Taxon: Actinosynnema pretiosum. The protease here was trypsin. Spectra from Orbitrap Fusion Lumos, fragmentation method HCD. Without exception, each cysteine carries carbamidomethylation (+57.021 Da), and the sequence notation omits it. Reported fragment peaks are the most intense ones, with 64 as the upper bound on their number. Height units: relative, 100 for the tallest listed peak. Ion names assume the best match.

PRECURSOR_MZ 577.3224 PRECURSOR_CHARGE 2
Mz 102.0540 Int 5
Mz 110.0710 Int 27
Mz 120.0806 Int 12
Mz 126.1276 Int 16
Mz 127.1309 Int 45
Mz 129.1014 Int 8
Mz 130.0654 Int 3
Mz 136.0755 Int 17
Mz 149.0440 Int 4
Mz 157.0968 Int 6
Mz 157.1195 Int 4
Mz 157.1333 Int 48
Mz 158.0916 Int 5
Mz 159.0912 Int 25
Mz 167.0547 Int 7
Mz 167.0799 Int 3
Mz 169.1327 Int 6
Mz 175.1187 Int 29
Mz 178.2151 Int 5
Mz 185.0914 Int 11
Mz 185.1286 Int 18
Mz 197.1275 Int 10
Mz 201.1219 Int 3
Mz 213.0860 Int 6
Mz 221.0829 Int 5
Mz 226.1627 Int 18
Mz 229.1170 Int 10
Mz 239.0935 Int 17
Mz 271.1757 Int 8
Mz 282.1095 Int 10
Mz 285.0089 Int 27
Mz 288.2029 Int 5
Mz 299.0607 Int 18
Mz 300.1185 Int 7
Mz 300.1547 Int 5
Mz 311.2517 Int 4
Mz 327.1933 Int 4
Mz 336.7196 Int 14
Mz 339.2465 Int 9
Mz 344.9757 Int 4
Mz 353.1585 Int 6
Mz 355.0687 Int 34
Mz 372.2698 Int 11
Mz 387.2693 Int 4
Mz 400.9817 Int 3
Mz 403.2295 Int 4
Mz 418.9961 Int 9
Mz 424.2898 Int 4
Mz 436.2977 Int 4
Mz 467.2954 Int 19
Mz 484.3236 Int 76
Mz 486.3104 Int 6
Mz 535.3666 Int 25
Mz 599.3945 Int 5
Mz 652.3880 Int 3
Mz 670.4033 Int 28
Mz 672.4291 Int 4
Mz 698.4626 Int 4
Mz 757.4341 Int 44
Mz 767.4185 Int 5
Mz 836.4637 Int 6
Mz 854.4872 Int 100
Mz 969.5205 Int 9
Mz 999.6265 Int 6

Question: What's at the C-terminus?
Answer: R (arginine).

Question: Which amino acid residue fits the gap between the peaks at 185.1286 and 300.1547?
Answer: The interval measures 115.0261 and matches aspartate (D), residue mass 115.0269.

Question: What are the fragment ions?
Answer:
157.0968  int. PS-CO
157.1333  a2
158.0916  y1-NH3
159.0912  imm W
167.0799  int. PS-H2O
169.1327  int. PV-CO
175.1187  y1
185.0914  int. PS
185.1286  b2
197.1275  int. PV
201.1219  int. LD-CO
213.0860  int. DP
229.1170  int. LD
271.1757  y2-NH3
282.1095  int. DPS-H2O
288.2029  y2
300.1185  int. DPS
300.1547  b3
327.1933  y5-NH3^2
387.2693  y3
467.2954  y4-NH3
484.3236  y4
670.4033  y5
757.4341  y6
854.4872  y7
969.5205  y8

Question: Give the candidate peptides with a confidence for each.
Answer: ALDPSWPVLR - 0.99

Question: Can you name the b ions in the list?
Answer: b2 and b3.